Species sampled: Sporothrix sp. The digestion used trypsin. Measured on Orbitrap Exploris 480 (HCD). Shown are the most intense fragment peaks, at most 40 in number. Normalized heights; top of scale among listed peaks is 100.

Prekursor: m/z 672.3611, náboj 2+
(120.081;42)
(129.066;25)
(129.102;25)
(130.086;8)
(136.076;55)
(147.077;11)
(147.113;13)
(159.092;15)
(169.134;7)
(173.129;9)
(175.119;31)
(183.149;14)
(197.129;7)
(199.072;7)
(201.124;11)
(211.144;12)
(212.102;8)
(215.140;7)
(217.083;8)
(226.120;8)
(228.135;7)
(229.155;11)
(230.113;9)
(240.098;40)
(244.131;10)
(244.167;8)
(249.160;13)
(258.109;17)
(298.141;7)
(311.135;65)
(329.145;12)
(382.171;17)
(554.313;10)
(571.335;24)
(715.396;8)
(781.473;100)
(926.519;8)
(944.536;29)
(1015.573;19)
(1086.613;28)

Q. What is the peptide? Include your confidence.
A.
1. EQAAYPLPWLR - 0.99

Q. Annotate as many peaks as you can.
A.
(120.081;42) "none"
(129.066;25) "none"
(129.102;25) "none"
(130.086;8) "none"
(136.076;55) "Imm-Y"
(147.077;11) "none"
(147.113;13) "none"
(159.092;15) "Imm-W"
(169.134;7) "none"
(173.129;9) "none"
(175.119;31) "y1"
(183.149;14) "int(PL-CO)"
(197.129;7) "none"
(199.072;7) "none"
(201.124;11) "none"
(211.144;12) "int(PL)"
(212.102;8) "none"
(215.140;7) "none"
(217.083;8) "none"
(226.120;8) "none"
(228.135;7) "none"
(229.155;11) "none"
(230.113;9) "a2"
(240.098;40) "b2-H2O"
(244.131;10) "none"
(244.167;8) "none"
(249.160;13) "none"
(258.109;17) "b2"
(298.141;7) "none"
(311.135;65) "b3-H2O"
(329.145;12) "b3"
(382.171;17) "b4-H2O"
(554.313;10) "y4-NH3"
(571.335;24) "y4"
(715.396;8) "none"
(781.473;100) "y6"
(926.519;8) "none"
(944.536;29) "y7"
(1015.573;19) "y8"
(1086.613;28) "y9"

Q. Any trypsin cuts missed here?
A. No site was missed.

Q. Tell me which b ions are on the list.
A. b2 and b3.

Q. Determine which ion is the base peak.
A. The peak at m/z 781.473 is y6: the last 6 residues (PLPWLR), charge 1+.